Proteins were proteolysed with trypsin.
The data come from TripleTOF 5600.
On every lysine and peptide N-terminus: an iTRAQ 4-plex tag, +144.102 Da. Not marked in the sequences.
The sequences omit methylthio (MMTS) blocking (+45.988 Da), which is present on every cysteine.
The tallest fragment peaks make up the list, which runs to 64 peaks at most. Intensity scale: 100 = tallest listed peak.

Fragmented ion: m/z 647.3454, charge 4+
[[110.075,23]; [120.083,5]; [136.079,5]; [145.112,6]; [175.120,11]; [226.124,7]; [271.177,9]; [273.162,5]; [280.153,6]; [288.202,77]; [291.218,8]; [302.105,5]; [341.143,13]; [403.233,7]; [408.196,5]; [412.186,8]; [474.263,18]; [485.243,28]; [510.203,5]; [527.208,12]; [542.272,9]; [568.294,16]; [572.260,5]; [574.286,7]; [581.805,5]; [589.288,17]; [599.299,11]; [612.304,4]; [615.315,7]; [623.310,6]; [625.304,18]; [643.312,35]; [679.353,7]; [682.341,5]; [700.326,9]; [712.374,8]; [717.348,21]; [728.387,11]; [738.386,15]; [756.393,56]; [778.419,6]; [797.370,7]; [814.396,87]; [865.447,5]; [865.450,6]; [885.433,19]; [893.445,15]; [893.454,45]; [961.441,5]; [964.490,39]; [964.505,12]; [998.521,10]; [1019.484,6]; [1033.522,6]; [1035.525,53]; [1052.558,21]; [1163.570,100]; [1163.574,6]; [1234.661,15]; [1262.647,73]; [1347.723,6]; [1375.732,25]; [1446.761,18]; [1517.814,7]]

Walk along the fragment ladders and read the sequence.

Neutral mass 2585.352 Da (precursor m/z 647.3454, 4+).

y-ion ladder, read starting at the C-terminus, from H2O plus a proton (19.018):
y1 175.120: +156.102 = R
y2 288.202: +113.082 = L/I
y3 403.233: +115.031 = D
y4 474.263: +71.030 = A
y5 589.288: +115.025 = D
y6 717.348: +128.060 = Q
y7 814.396: +97.048 = P
y8 885.433: +71.037 = A
y9 998.521: +113.088 = L/I
Taking the last y ion from MH+ leaves 1587.84 = a gap (residues unknown)

b series | from N-terminus | start H+ (1.007):
b ion 273.162: +272.155 = perhaps Q, or A + G, after taking off the terminal +144.10 (order unknown)
b ion 485.243: +212.081 = perhaps D + P (order unknown)
b ion 542.272: +57.029 = G
b ion 643.312: +101.040 = T
b ion 756.393: +113.081 = L/I
b ion 893.454: +137.061 = H
b ion 964.490: +71.036 = A
b ion 1035.525: +71.035 = A
b ion 1163.574: +128.049 = Q
b ion 1262.647: +99.073 = V
b ion 1375.732: +113.085 = L/I
b ion 1446.761: +71.029 = A
b ion 1517.814: +71.053 = A

Given the precursor mass, the b ion at 1517.814 and the y ion at 998.521 break bonds that are 71.03 apart: A

What the steps support is <272.155><212.081>GTLHAAQVLAAALAPQDADLR; they leave the rest open. Mass does not tell L from I, so L stands for either.

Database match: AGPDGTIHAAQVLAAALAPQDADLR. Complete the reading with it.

272.155 = (+144.10)-AG (calculated 272.161)
212.081 = PD (calculated 212.080)
The peptide's calculated mass is 2585.368 Da.

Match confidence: secure, 99%
Matched peaks:
  175.120 y1
  271.177 y2-NH3
  273.162 b2
  288.202 y2
  341.143 int PQD
  403.233 y3
  408.196 int HAAQ
  474.263 y4
  485.243 b4
  527.208 int PQDAD
  542.272 b5
  572.260 y5-NH3
  589.288 y5
  615.315 a6
  623.310 b12-NH3^2
  625.304 b6-H2O
  643.312 b6
  679.353 b13-H2O^2
  700.326 y6-NH3
  717.348 y6
  738.386 b7-H2O
  756.393 b7
  797.370 y7-NH3
  814.396 y7
  885.433 y8
  893.454 b8
  964.490 b9
  998.521 y9
  1035.525 b10
  1163.574 b11
  1234.661 a12
  1262.647 b12
  1375.732 b13
  1446.761 b14
  1517.814 b15